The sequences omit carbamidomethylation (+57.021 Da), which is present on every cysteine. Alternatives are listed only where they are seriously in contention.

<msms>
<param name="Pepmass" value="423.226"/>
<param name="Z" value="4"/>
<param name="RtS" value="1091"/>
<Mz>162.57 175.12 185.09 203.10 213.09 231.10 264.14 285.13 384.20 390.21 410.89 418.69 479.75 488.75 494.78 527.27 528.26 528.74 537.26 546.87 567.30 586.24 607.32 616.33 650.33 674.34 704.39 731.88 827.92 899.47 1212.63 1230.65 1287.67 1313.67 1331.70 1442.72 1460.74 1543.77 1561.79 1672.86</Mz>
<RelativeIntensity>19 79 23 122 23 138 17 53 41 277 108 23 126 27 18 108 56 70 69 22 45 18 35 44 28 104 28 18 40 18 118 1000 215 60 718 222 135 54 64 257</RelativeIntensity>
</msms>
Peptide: KTETPGRFVFHSQR
Assignment confidence: secure, 99%
PTMs: none
Precursor neutral mass: 1688.875 Da
Order taken from the database: G6-V9, S12-Q13
Ion assignments: 175.12 -> y1 | 203.10 -> int. TE-CO | 213.09 -> int. TE-H2O | 231.10 -> int. TE | 264.14 -> y4^2 | 285.13 -> int. FH | 384.20 -> int. VFH | 390.21 -> y3 | 410.89 -> y10^3 | 527.27 -> y4 | 567.30 -> y9^2 | 607.32 -> y10-NH3^2 | 674.34 -> y5 | 704.39 -> int. PGRFVF | 899.47 -> b8-H2O | 1212.63 -> y10-H2O | 1230.65 -> y10 | 1331.70 -> y11 | 1442.72 -> y12-H2O | 1460.74 -> y12 | 1543.77 -> y13-H2O | 1561.79 -> y13

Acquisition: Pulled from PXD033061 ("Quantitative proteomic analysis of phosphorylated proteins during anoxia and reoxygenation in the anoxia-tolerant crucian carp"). Species sampled: Carassius carassius. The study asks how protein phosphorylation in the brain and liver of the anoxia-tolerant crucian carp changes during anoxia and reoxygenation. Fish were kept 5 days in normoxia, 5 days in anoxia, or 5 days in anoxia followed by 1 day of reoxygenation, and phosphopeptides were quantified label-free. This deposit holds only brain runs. Recorded for this sample: material: brain; extract: phosphopeptides (TiO2 enrichment). The proteins had been digested by trypsin. The mass spectrometer used for acquisition was Q Exactive.